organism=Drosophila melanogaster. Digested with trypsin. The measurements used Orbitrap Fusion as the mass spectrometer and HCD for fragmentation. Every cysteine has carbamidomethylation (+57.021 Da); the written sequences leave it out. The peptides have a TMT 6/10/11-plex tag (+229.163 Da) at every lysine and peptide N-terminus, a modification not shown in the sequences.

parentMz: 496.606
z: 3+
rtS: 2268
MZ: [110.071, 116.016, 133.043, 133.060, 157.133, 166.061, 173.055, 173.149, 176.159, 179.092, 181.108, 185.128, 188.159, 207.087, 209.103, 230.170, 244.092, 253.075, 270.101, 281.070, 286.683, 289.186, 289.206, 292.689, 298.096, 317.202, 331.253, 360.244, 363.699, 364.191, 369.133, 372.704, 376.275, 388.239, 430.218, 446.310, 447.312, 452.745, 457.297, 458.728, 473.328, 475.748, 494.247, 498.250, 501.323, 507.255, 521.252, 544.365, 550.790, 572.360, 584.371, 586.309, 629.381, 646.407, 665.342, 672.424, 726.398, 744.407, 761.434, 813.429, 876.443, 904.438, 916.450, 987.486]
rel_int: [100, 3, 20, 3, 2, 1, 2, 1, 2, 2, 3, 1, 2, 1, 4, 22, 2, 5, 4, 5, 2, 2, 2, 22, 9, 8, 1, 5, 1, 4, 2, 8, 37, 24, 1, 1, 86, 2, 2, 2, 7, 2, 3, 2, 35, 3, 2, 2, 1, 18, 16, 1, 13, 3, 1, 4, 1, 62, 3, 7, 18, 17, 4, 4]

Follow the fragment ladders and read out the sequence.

The precursor is at m/z 496.606, its charge is 3+, and its neutral mass is 1486.796 Da.

Here is the y series, read from the C-terminus and starting from water plus a proton (19.018):
y1 376.275: +357.257 = K(+229.16)
y2 447.312: +71.037 = A
y3 584.371: +137.059 = H
y ion 916.450: +332.079 = a stretch of undetermined residues
y ion 987.486: +71.036 = A
Taking the last y ion from MH+ leaves 500.32 = a stretch of undetermined residues

b series read N-terminus first; origin at a proton (1.007):
b1 317.202: +316.195 = S with the terminal +229.16
b2 388.239: +71.037 = A
b3 501.323: +113.084 = L/I
b4 572.360: +71.037 = A
b5 629.381: +57.021 = G
b6 744.407: +115.026 = D
b7 904.438: +160.031 = C(+57.02)
The whole peptide (MH+ - H2O) lies 565.35 above the last b ion, matching a stretch of undetermined residues

The spectrum matches SALAGDCHAK, whose calculated mass is 1486.797 Da. The ladders do not distinguish L from I.

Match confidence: 99%
Assignments:
y(1) +K	376.275
y(2) +A	447.312
y(3) +H	584.371
y(3) 2+	292.689
y(4) 2+ +C	372.704
y(5) 2+ +D	430.218
y(6) +G	916.450
y(6) 2+	458.728
y(7) +A	987.486
y(7) 2+	494.247
y(8) 2+ +L	550.790
y(9) 2+ +A	586.309
b(1) +S	317.202
b(2) +A	388.239
b(3) +L	501.323
b(4) +A	572.360
b(5) +G	629.381
b(6) +D	744.407
b(7) +C	904.438
b(8) 2+ +H	521.252
y(4)-NH3 2+	364.191
b(6)-H2O	726.398
a(1)	289.206
a(2)	360.244
a(3)	473.328
a(4)	544.365
a(7)	876.443
int AL-CO	157.133
int GD	173.055
int HA-CO	181.108
int AL	185.128
int HA	209.103
int AGD	244.092
int CH-CO	270.101
int CH	298.096
int CHA	369.133
Imm-H	110.071
Imm-C(cam)	133.043
whole tag	230.170